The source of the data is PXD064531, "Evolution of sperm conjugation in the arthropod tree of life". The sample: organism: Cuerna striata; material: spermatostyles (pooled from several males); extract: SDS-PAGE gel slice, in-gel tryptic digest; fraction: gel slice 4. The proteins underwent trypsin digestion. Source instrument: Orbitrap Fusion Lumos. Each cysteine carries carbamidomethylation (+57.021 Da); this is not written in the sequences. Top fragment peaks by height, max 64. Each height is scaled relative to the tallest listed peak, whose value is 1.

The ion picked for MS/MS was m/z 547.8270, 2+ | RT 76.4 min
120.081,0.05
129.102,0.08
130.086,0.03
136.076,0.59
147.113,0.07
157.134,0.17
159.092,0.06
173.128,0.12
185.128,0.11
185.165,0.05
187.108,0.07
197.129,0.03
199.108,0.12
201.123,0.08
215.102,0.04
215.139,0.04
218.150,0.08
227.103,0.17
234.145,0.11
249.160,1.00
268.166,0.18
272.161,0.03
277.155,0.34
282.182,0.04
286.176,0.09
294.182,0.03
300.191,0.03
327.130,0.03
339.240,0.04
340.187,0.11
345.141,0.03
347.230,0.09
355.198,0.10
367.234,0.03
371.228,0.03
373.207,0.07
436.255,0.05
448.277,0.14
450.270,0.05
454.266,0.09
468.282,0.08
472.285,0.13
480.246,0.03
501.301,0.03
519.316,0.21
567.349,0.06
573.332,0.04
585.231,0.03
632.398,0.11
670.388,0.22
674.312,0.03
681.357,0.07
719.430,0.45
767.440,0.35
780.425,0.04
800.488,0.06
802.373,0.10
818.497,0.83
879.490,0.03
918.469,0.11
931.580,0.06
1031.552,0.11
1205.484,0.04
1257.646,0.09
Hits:
* YIVSIATLSK	secure
Elemental formula: C51H87N11O15; Monoisotopic mass: 1093.6383 Da; Precursor mass error: +1.0 ppm; Intensity explained: 66%; Measured neutral mass: 1093.639 Da
Matched peaks: y(1)-H2O (129.102), y(1)-NH3 (130.086), imm(Y) (136.076), y(1) (147.113), int. IA-CO (157.134), int. SI-CO (173.128), int. IA (185.128), int. VS (187.108), int. TL-H2O (197.129), int. SI (201.123), int. TL (215.139), y(2) (234.145), a(2) (249.160), int. IAT-H2O (268.166), int. SIA (272.161), b(2) (277.155), int. IVS-H2O (282.182), int. IAT (286.176), int. IVS (300.191), y(3) (347.230), int. VSIA (371.228), int. SIAT (373.207), y(4) (448.277), y(5)-H2O (501.301), y(5) (519.316), y(6) (632.398), y(7) (719.430), y(8)-H2O (800.488), y(8) (818.497), y(9) (931.580)